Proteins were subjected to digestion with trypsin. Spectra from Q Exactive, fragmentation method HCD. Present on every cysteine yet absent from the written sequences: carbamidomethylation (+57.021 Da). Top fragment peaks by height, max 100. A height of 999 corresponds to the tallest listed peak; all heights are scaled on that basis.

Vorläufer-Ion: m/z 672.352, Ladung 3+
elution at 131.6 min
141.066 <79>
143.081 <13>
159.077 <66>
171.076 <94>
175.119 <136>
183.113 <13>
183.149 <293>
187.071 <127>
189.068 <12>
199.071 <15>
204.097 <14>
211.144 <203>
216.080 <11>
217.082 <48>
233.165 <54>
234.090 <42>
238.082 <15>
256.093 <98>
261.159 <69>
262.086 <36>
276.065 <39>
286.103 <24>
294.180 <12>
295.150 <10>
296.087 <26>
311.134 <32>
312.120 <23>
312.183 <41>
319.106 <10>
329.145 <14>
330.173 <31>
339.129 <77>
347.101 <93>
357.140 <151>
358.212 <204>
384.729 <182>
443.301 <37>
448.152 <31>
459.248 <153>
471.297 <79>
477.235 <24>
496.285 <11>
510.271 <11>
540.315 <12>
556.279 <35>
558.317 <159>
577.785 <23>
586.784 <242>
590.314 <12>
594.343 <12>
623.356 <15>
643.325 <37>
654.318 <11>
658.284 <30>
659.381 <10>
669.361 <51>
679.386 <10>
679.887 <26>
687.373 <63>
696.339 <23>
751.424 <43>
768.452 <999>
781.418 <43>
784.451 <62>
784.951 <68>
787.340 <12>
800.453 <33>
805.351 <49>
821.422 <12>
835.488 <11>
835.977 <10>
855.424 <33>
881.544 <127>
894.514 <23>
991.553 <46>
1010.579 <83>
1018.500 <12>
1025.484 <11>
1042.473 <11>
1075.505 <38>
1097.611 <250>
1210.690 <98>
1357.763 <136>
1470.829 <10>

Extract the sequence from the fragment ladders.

The precursor m/z of 672.352 at charge 3+ translates to a neutral mass of 2014.034 Da.

y ions, from the C-terminus, starting at water plus a proton (19.018):
y1 175.119: +156.101 = R
y2 312.183: +137.064 = H
y3 459.248: +147.065 = F
y4 558.317: +99.069 = V
y6 768.452: +210.135 = a gap that fits L/I + P (order open)
y7 881.544: +113.092 = L/I
y8 1010.579: +129.035 = E
y9 1097.611: +87.032 = S
y10 1210.690: +113.079 = L/I
y11 1357.763: +147.073 = F
y12 1470.829: +113.066 = L/I
Mass difference, last y ion to MH+: 544.21 = a gap, left open

b ladder (N-terminus first), start = proton (1.007):
b? 187.071: +186.064 = a gap that fits W, or A + D, or E + G (order open)
b? 347.101: +160.030 = C(+57.02)
b? 448.152: +101.051 = T
b? 658.284: +210.132 = a gap that fits L/I + P (order open)
b? 805.351: +147.067 = F

From b 448.152, y 1470.829 and the neutral mass: 97.07 = P

From these steps alone: <186.064>CTPLFLSEL<210.135>VFHR. Any L could be I.

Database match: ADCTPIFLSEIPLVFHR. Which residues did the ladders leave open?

AD weighs 186.064, for the gap of 186.064.
PL weighs 210.137, for the gap of 210.135.
Total: 2014.035 Da calculated, 2014.034 Da from the precursor.

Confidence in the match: 0.99
What each peak is: {"175.119": "y1", "312.183": "y2", "459.248": "y3", "558.317": "y4", "768.452": "y6", "384.729": "y6²⁺", "881.544": "y7", "1010.579": "y8", "1097.611": "y9", "1210.690": "y10", "1357.763": "y11", "679.386": "y11²⁺", "1470.829": "y12", "784.451": "y13²⁺", "187.071": "b2", "347.101": "b3", "448.152": "b4", "658.284": "b6", "805.351": "b7", "295.150": "y2-NH3", "751.424": "y6-NH3", "787.340": "b7-H2O", "159.077": "a2", "319.106": "a3", "183.149": "int PI-CO", "199.071": "int SE-H2O", "211.144": "int PI", "217.082": "int SE", "233.165": "int IF-CO", "234.090": "int CT-CO", "261.159": "int IF", "262.086": "int CT", "276.065": "int DC", "358.212": "int PIF", "471.297": "int PIFL", "477.235": "int FLSE", "594.343": "int PLVFH", "687.373": "int PIFLSE", "784.951": "y13²⁺ M+1"}